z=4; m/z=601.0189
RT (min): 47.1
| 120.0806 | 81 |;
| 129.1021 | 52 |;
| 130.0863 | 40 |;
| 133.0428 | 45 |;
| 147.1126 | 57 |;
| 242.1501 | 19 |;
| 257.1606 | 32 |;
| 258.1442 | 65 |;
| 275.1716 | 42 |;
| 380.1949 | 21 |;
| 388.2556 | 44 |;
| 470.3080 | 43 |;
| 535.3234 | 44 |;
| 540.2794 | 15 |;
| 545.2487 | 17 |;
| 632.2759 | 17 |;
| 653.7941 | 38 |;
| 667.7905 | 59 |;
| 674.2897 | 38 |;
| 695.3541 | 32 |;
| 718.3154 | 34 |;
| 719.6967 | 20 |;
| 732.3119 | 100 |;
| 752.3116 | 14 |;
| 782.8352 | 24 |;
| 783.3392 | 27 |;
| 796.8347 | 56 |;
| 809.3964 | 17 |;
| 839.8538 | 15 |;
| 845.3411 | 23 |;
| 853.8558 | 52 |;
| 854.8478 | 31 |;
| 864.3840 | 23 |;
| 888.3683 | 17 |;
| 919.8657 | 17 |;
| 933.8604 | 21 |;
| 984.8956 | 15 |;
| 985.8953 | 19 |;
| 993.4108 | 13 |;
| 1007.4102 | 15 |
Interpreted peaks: [(147.1126, "y1"), (275.1716, "y2"), (388.2556, "y3"), (535.3234, "y4"), (695.3541, "y5"), (809.3964, "y6"), (864.3840, "y13^2+"), (545.2487, "b4"), (674.2897, "b5"), (632.2759, "b9^2+"), (667.7905, "b10^2+"), (732.3119, "b11^2+"), (796.8347, "b12^2+"), (853.8558, "b13^2+"), (933.8604, "b14^2+"), (1007.4102, "b15^2+"), (752.3116, "b17^3+"), (129.1021, "y1-H2O"), (130.0863, "y1-NH3"), (257.1606, "y2-H2O"), (258.1442, "y2-NH3"), (845.3411, "b13-NH3^2+"), (242.1501, "internal IQ"), (120.0806, "immonium F"), (133.0428, "immonium C(cam)")]
Ranking:
1. LC(cam)RDELC(cam)RC(cam)AEENC(cam)FIQK, high, 99%
Calculated monoisotopic mass: 2400.0443 Da | Precursor error: +0.9 ppm | Intensity explained: 74% | Bonds covered: 11 of 17 | Protein: Complement C3 (C3, P01024) | Protein positions: 1505-1522 | Taxon: Homo sapiens | Neutral mass: 2400.046 Da | Order not shown by the fragments: L1-D4, L6-C9

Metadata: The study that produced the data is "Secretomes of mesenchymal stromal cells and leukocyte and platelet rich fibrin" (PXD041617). Source organism: Homo sapiens. Conditions of this sample: material: L-PRF conditioned medium; extract: conditioned medium, 3 kDa ultrafiltration. Enzyme used for proteolysis: trypsin. Instrument: LTQ Orbitrap Elite, HCD.